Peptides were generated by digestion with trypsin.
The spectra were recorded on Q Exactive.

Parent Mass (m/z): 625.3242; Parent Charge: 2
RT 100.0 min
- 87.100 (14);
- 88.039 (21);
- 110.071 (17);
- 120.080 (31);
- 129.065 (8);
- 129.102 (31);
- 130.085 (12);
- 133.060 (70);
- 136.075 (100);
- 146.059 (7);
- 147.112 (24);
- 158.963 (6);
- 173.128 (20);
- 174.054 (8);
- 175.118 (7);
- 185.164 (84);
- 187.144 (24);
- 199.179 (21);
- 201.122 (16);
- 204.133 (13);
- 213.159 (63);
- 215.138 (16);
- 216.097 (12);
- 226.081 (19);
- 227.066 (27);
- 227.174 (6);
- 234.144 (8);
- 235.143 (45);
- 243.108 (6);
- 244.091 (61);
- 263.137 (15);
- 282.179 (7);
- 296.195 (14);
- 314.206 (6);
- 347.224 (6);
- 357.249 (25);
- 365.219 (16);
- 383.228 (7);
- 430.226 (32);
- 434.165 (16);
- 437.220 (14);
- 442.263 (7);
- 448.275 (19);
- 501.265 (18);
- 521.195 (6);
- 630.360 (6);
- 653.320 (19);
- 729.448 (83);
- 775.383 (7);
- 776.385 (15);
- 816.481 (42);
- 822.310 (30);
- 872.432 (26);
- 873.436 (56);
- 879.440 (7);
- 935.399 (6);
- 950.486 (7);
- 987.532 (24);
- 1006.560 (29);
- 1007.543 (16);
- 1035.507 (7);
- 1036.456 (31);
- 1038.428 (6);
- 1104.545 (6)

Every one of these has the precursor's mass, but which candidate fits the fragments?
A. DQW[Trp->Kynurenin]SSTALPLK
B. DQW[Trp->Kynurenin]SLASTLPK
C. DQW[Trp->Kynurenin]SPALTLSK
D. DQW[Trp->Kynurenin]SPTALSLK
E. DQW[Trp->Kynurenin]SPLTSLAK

C = DQW[Trp->Kynurenin]SPALTLSK.

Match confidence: 0.90
Explained peaks: 147.112: y1, 234.144: y2, 347.224: y3, 448.275: y4, 729.448: y7, 816.481: y8, 1006.560: y9, 244.091: b2, 434.165: b3, 521.195: b4, 129.102: y1-18, 130.085: y1-17, 226.081: b2-18, 227.066: b2-17, 88.039: a1, 216.097: a2, 282.179: internal PAL, 383.228: internal PALT